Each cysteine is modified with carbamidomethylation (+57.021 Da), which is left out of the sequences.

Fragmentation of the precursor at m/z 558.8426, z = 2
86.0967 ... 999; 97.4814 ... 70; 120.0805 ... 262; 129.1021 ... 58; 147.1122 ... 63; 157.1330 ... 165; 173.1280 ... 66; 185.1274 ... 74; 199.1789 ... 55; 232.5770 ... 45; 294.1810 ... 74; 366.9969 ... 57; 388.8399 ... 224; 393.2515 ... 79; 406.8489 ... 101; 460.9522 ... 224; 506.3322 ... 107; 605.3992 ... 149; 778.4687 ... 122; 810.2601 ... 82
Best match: IANNVVLVFK (high, 99%)
Formula: C53H89N13O13
Calculated monoisotopic mass: 1115.6703 Da
Precursor mass error: +0.3 ppm
Intensity explained: 66%
Bond coverage: 6 of 9
Residues whose order the peaks leave open: I1-A2, N3-V5
Identified fragments:
147.1122,y1
294.1810,y2
393.2515,y3
506.3322,y4
605.3992,y5
185.1274,b2
129.1021,y1-H2O
157.1330,a2
86.0967,imm L/I
120.0805,imm F

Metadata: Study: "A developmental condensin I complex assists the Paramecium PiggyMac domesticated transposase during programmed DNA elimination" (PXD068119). This sample is of Paramecium tetraurelia origin. For digestion, trypsin was used. The instrument was timsTOF Pro 2.